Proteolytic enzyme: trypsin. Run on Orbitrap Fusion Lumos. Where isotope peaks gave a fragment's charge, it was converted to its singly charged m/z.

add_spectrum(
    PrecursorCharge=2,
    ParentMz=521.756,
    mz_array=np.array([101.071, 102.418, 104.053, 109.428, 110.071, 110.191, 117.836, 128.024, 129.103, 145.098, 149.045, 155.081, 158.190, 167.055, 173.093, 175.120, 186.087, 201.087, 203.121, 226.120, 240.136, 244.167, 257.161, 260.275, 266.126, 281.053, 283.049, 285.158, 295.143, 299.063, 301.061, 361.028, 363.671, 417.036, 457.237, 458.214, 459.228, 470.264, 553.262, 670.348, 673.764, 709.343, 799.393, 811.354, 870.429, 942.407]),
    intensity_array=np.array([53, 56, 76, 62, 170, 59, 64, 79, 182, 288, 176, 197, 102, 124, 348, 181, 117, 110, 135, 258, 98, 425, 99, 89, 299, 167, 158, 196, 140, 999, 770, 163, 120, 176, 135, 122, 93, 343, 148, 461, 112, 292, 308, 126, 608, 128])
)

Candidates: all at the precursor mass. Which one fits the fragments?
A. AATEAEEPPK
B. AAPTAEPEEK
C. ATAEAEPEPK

C, peptide ATAEAEPEPK.

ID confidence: 99%
Matched peaks:
ion	m/z
y1-H2O	129.103
a2	145.098
b2-H2O	155.081
b2	173.093
b3-H2O	226.120
y2	244.167
y4	470.264
y6	670.348
y7	799.393
y8	870.429